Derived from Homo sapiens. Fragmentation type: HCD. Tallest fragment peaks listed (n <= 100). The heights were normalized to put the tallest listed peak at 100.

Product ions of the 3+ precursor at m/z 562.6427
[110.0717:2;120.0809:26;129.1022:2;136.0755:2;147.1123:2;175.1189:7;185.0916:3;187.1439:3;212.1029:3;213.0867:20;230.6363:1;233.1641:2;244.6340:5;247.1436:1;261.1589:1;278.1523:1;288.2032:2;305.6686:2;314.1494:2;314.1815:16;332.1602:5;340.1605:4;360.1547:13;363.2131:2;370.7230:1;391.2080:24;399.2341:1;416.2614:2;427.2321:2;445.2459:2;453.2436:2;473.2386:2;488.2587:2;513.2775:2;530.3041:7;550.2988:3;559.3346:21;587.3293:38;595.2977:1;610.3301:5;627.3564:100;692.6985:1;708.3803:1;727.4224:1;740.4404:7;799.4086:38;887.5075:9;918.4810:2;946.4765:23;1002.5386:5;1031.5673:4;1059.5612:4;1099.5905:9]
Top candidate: RSFPVPDFLPNQLR
Conf.: 0.99
Other candidates: -
PTMs: none
Elemental formula: C78H120N22O20
Intensity explained: 95%
Bond coverage: 11 of 13
Protein match: Prolyl 3-hydroxylase 3 (P3H3, Q8IVL6)
Residues: 307-320
Precursor neutral mass: 1684.906 Da
Residues whose order the peaks leave open: R1-F3
Assigned peaks: {"y1 +R": 175.1189, "y2 +L": 288.2032, "y3 +Q": 416.2614, "y4 +N": 530.3041, "y5 +P": 627.3564, "y5^2+": 314.1815, "y6 +L": 740.4404, "y6^2+": 370.7230, "y7 +F": 887.5075, "y8 +D": 1002.5386, "y9 +P": 1099.5905, "y9^2+": 550.2988, "b3 +RSF": 391.2080, "b4 +P": 488.2587, "b4^2+": 244.6340, "b5 +V": 587.3293, "b7 +PD": 799.4086, "b8 +F": 946.4765, "b9 +L": 1059.5612, "y3-NH3": 399.2341, "y4-NH3": 513.2775, "y5-NH3": 610.3301, "y5-NH3^2+": 305.6686, "a3": 363.2131, "a5": 559.3346, "a8": 918.4810, "a9": 1031.5673, "int PD-CO": 185.0916, "int PN": 212.1029, "int PD": 213.0867, "int FL-CO": 233.1641, "int FL": 261.1589, "int SFP-H2O": 314.1494, "int SFP": 332.1602, "int PNQ": 340.1605, "int PDF": 360.1547, "int LPNQ": 453.2436, "int PDFL": 473.2386, "immonium F": 120.0809}